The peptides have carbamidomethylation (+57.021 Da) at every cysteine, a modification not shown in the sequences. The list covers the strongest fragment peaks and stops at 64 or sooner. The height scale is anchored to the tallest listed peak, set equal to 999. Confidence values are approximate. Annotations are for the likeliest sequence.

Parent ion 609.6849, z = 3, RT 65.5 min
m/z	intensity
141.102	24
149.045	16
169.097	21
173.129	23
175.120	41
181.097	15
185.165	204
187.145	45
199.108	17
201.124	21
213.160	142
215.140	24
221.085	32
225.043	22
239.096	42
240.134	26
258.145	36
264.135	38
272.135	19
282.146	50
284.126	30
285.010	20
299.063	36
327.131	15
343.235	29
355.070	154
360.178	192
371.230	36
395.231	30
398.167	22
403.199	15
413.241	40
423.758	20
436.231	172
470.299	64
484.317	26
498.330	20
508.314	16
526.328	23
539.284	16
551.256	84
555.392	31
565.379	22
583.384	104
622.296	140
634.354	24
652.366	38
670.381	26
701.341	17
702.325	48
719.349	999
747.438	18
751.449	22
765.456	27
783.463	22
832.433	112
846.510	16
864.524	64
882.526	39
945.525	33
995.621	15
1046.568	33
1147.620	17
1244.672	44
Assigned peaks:
141.102: int. PA-CO
169.097: int. PA
173.129: int. LS-CO
175.120: y1+
181.097: int. PT-H2O
185.165: a2+
187.145: int. TL-CO
199.108: int. PT
201.124: int. LS
213.160: b2+
215.140: int. TL
240.134: int. LSG-H2O
258.145: int. LSG
272.135: y2-NH3+
284.126: int. PAD
360.178: y6++
371.230: int. LSGL
413.241: int. LPTT
436.231: y3+
470.299: b5+
526.328: int. PTTLL
551.256: y4+
555.392: a6+
565.379: b6-H2O+
583.384: b6+
622.296: y5+
670.381: y12-H2O++
701.341: y6-H2O+
702.325: y6-NH3+
719.349: y6+
832.433: y7+
864.524: b9-H2O+
882.526: b9+
945.525: y8+
995.621: b10+
1046.568: y9+
1147.620: y10+
1244.672: y11+
Peptide: LVLSGLPTTLLPADFNR, probability 0.99
Chemical formula: C84H139N21O24
Cleavages seen: 12 of 16
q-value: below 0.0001
Protein: Uncharacterized protein (FUG_LOCUS356196, A0A4U9FCJ0)
Position in protein: 90-106
Protein's organism: Gibberella zeae
Observed mass: 1826.033 Da

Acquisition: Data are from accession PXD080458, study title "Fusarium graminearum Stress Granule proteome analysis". Sample source (organism): Fusarium graminearum. Recorded for this sample: extract: stress granule-enriched fraction. The protein sample was treated with trypsin for digestion. Tandem mass spectra were obtained on Q Exactive.